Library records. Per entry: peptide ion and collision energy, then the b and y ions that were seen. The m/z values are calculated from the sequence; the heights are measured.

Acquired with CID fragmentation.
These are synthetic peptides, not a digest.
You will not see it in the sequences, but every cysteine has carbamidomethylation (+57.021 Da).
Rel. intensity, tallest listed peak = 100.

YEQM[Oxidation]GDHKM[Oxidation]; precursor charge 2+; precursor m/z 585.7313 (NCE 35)
293.113 [17%] [b2]; 294.148 [13%] [y2]; 421.172 [22%] [b3]; 431.207 [100%] [y3];
439.678 [30%] [y7²⁺]; 503.208 [30%] [b8²⁺]; 504.200 [9%] [y8²⁺]; 546.234 [17%] [y4];
568.207 [26%] [b4]; 603.255 [17%] [y5]; 740.256 [17%] [b6]; 750.291 [17%] [y6];
877.315 [17%] [b7]; 878.349 [13%] [y7]; 1005.409 [17%] [b8]

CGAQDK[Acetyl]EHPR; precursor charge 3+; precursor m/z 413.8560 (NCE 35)
175.119 [15%] [y1]; 205.119 [9%] [y3²⁺]; 218.059 [17%] [b2]; 269.640 [10%] [y4²⁺];
272.172 [100%] [y2]; 289.096 [40%] [b3]; 354.693 [91%] [y5²⁺]; 409.231 [15%] [y3];
417.155 [1%] [b4]; 476.236 [71%] [y7²⁺]; 484.698 [23%] [b8²⁺]; 511.754 [84%] [y8²⁺];
532.182 [19%] [b5]; 533.225 [8%] [b9²⁺]; 538.273 [37%] [y4]; 540.265 [65%] [y9²⁺];
702.288 [2%] [b6]; 708.379 [3%] [y5]; 823.406 [5%] [y6]; 831.330 [2%] [b7]

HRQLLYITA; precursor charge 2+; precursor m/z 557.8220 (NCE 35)
191.103 [9%] [y2]; 294.167 [1%] [b2]; 304.187 [4%] [y3]; 324.701 [2%] [b5²⁺];
406.232 [38%] [b6²⁺]; 462.774 [91%] [b7²⁺]; 467.250 [5%] [y4]; 513.298 [100%] [b8²⁺];
535.310 [15%] [b4]; 580.334 [2%] [y5]; 648.394 [19%] [b5]; 811.457 [24%] [b6];
924.541 [24%] [b7]

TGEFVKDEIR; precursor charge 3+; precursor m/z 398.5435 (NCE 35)
159.076 [7%] [b2]; 175.119 [4%] [y1]; 266.640 [1%] [y4²⁺]; 288.119 [14%] [b3];
330.687 [9%] [y5²⁺]; 331.679 [1%] [b6²⁺]; 380.222 [24%] [y6²⁺]; 389.193 [11%] [b7²⁺];
417.246 [3%] [y3]; 435.187 [2%] [b4]; 453.714 [27%] [b8²⁺]; 510.256 [2%] [b9²⁺];
518.277 [52%] [y8²⁺]; 532.273 [8%] [y4]; 534.256 [2%] [b5]; 546.788 [100%] [y9²⁺];
660.367 [2%] [y5]

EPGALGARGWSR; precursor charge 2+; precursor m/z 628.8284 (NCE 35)
505.252 [2%] [y4]; 515.781 [6%] [y10²⁺]; 564.307 [100%] [y11²⁺]; 596.304 [2%] [b7];
1082.538 [1%] [b11]

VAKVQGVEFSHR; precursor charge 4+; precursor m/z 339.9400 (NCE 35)
171.113 [1%] [b2]; 200.109 [1%] [y3²⁺]; 273.643 [3%] [y4²⁺]; 277.808 [2%] [y7³⁺];
312.178 [3%] [y2]; 396.216 [20%] [y10³⁺]; 399.210 [3%] [y3]; 406.237 [1%] [b8²⁺];
416.209 [4%] [y7²⁺]; 419.895 [100%] [y11³⁺]; 529.773 [5%] [y9²⁺]; 546.278 [2%] [y4]

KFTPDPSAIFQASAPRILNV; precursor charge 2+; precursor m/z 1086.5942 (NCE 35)
377.218 [6%] [b3]; 458.297 [1%] [y4]; 534.812 [2%] [y10²⁺]; 589.298 [54%] [b5];
614.398 [1%] [y5]; 700.406 [1%] [y13²⁺]; 711.451 [16%] [y6]; 773.383 [2%] [b7];
782.488 [7%] [y7]; 792.449 [4%] [y15²⁺]; 857.949 [3%] [b16²⁺]; 869.520 [19%] [y8];
898.489 [12%] [y17²⁺]; 914.491 [2%] [b17²⁺]; 940.557 [17%] [y9]; 949.013 [18%] [y18²⁺];
957.504 [4%] [b9]; 971.033 [9%] [b18²⁺]; 1022.547 [10%] [y19²⁺]; 1028.055 [14%] [b19²⁺];
1068.616 [13%] [y10]; 1104.572 [2%] [b10]; 1215.684 [15%] [y11]; 1232.631 [4%] [b11];
1328.769 [9%] [y12]; 1390.700 [2%] [b13]; 1399.806 [3%] [y13]; 1461.737 [9%] [b14];
1583.890 [100%] [y15]; 1698.917 [3%] [y16]; 1795.970 [7%] [y17]

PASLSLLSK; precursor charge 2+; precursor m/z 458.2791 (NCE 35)
147.113 [2%] [y1]; 169.097 [22%] [b2]; 234.145 [7%] [y2]; 256.129 [8%] [b3];
347.229 [6%] [y3]; 369.213 [4%] [b4]; 547.345 [23%] [y5]; 569.329 [3%] [b6];
660.429 [13%] [y6]; 682.413 [3%] [b7]; 747.461 [100%] [y7]; 769.445 [2%] [b8];
818.498 [30%] [y8]